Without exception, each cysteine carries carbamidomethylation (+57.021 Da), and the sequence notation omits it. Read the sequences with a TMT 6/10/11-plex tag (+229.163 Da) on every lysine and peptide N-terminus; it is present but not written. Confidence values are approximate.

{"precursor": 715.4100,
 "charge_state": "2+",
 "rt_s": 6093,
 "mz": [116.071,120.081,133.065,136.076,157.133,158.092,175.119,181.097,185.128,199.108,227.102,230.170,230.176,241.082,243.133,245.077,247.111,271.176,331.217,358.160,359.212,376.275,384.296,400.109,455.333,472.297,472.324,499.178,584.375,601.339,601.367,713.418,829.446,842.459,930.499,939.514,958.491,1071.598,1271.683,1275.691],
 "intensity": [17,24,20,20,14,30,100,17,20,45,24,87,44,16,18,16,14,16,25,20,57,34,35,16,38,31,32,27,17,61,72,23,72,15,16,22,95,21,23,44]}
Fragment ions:
175.119	y1
958.491	b6
230.170	intact tag
829.446	b5
601.367	y5
601.339	b3
359.212	b1
472.324	y4
472.297	b2
158.092	y1-NH3
331.217	a1
358.160	int ELD
185.128	int LA
243.133	int LE
930.499	a6
271.176	y2-NH3
245.077	int DE
157.133	int LA-CO
Proposed sequence: ELELDELALR - confident
Mods: only the fixed ones; Molecular formula: C60[13C]4H109N14[15N]O21; Theoretical neutral mass: 1428.8027 Da; Precursor mass error: +1.9 ppm; Intensity explained: 58%; Backbone bonds with an ion: 6 of 9; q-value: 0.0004; From protein: Serine-protein kinase ATM (ATM, Q13315); Position in protein: 2444-2453; Precursor neutral mass: 1428.805 Da; Residues whose order the peaks leave open: L4-D5, L7-L9

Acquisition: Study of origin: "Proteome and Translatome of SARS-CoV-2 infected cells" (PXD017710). Biological source: Homo sapiens. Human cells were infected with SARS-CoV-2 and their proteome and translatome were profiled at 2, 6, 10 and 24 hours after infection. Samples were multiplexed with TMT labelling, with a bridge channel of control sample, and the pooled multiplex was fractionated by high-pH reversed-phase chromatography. Conditions of this sample: run type: fraction series; material: cells; fraction: 1. Digestion of the proteins employed trypsin. Fragmentation was carried out by HCD, with Q Exactive HF as the instrument.